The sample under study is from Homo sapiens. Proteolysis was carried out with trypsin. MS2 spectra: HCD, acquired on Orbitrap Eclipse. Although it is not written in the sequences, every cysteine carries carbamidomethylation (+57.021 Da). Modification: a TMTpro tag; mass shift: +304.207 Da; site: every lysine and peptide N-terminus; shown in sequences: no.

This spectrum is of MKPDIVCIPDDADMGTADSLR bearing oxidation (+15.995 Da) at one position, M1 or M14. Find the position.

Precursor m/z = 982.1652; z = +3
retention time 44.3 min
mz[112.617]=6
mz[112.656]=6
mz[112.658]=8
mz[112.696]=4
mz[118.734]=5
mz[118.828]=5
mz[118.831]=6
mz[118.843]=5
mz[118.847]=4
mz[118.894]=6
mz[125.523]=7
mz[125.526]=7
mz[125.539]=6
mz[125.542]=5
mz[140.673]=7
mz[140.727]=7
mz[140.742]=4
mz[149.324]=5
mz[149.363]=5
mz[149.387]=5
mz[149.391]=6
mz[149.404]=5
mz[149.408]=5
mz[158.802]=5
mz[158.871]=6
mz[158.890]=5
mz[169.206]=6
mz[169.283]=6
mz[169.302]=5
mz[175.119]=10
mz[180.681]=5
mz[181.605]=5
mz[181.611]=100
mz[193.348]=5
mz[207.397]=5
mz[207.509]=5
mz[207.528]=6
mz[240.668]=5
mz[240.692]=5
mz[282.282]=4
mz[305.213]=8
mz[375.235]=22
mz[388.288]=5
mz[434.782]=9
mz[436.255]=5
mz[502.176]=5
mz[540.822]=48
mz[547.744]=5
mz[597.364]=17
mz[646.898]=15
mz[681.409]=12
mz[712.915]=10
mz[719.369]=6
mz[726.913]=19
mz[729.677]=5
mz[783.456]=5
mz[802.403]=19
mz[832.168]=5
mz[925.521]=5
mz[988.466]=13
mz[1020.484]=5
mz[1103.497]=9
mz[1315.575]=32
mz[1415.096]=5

The site is M14, that is, MKPDIVCIPDDADM(+15.99)GTADSLR. The modification must be on M14, not on M1, to fit b4^2 at 540.822, b5^2 at 597.364 and b7^2 at 726.913.

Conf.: 99%
Peak annotations: 175.119 = y1 +R; 375.235 = y3 +SL; 719.369 = y7; 436.255 = b1 +M; 434.782 = b2^2 +K; 540.822 = b4^2 +PD; 597.364 = b5^2 +I; 646.898 = b6^2 +V; 726.913 = b7^2 +C; 783.456 = b8^2 +I; 802.403 = y8-64; 988.466 = y10-64; 1103.497 = y11-64; 1315.575 = y13-64; 305.213 = cleaved tag